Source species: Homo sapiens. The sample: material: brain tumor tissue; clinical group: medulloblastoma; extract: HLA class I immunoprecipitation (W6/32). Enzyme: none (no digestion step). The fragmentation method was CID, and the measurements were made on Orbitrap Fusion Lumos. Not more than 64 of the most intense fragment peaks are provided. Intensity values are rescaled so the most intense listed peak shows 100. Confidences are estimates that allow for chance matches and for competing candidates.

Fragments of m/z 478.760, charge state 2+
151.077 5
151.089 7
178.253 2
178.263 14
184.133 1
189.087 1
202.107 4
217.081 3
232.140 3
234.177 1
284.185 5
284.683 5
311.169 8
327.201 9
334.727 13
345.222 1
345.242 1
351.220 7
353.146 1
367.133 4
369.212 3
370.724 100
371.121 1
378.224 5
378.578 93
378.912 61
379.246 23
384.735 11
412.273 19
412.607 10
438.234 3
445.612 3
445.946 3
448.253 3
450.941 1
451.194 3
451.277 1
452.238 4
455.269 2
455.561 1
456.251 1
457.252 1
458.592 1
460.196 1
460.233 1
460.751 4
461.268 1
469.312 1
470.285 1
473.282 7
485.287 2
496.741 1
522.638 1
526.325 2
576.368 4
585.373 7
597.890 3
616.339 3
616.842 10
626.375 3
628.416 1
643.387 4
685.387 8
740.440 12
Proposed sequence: DTPGIQIGR
Match confidence: 99%
Modified residues: none
Calculated monoisotopic mass: 955.5087 Da
Share of listed intensity explained: 26%
Organism: Homo sapiens
Order taken from the database: D1-T2, G4-I5, G8-R9
Matched peaks: 370.724: y7++; 740.440: y7+; 473.282: y4+; 643.387: y6+; 369.212: int. TPGI; 217.081: b2+; 232.140: y2+; 455.269: y4-H2O+; 353.146: b4-H2O+; 456.251: y4-NH3+; 189.087: a2+; 345.222: y3+